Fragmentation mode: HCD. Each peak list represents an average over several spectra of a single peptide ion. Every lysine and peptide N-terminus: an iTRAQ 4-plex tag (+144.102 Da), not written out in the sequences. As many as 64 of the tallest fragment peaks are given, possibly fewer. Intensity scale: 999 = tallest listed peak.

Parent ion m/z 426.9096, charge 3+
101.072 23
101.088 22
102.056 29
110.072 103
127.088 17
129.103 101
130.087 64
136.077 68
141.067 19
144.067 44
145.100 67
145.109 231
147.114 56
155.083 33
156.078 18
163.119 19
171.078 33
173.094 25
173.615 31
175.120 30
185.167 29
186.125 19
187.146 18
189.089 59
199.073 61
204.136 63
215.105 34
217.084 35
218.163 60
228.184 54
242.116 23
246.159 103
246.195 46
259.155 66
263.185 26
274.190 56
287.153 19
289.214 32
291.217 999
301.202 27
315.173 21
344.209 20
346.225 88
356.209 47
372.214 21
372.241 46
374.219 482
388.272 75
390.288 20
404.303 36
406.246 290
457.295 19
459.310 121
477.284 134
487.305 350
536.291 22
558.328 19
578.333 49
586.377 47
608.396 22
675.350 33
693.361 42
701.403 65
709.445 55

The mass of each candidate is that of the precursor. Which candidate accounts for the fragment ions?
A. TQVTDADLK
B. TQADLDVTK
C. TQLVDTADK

TQLVDTADK, option C. For the b and y ions, the match counts are 4 for A, 3 for B and 10 for C.

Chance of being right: 0.99
Fragment assignments: Imm-Q = 101.072 | TA-CO internal = 145.100 | cleaved tag = 145.109 | TA-H2O internal = 155.083 | TA internal = 173.094 | DT-CO internal = 189.089 | DT-H2O internal = 199.073 | VD internal = 215.105 | DT internal = 217.084 | a1 = 218.163 | b1 = 246.159 | y1-NH3 = 274.190 | y1 = 291.217 | a2 = 346.225 | b2-H2O = 356.209 | b2 = 374.219 | y2 = 406.246 | a3 = 459.310 | y3 = 477.284 | b3 = 487.305 | y4 = 578.333 | b4 = 586.377 | y5-H2O = 675.350 | y5 = 693.361 | b5 = 701.403